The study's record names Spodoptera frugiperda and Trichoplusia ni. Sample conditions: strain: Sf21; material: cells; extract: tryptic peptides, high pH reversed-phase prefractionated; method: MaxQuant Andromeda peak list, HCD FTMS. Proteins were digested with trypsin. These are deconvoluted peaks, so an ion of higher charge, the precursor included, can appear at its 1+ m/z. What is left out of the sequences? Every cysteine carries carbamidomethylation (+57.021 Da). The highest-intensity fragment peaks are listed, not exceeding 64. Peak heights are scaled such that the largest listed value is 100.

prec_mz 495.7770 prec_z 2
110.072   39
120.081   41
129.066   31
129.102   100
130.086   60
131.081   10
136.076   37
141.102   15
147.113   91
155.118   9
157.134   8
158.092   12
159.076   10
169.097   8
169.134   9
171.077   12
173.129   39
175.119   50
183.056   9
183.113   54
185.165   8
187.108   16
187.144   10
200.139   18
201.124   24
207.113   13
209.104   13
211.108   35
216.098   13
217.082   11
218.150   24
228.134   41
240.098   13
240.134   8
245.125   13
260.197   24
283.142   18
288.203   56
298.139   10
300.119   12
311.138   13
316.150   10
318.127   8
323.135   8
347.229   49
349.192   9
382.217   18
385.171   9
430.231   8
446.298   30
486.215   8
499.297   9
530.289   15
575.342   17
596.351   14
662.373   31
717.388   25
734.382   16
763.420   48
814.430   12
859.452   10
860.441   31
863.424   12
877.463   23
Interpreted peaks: 147.11 = y1 +K, 260.20 = y2 +I, 347.23 = y3 +S, 446.30 = y4 +V, 575.34 = y5 +E, 662.37 = y6 +S, 763.42 = y7 +T, 382.22 = y7^2, 877.46 = y8 +N, 228.13 = b2 +LN, 129.10 = y1-H2O, 130.09 = y1-NH3, 859.45 = y8-H2O, 860.44 = y8-NH3, 430.23 = y8-H2O^2, 211.11 = b2-NH3, 200.14 = a2, 298.14 = int(SEV-H2O), 300.12 = int(TSE-H2O), 316.15 = int(SEV), 318.13 = int(TSE)
Suggested sequence: LNTSEVSIK (prob. 0.99)
Chemical formula: C42H75N11O16 | Theoretical neutral mass: 989.5393 Da | Error: +0.1 ppm | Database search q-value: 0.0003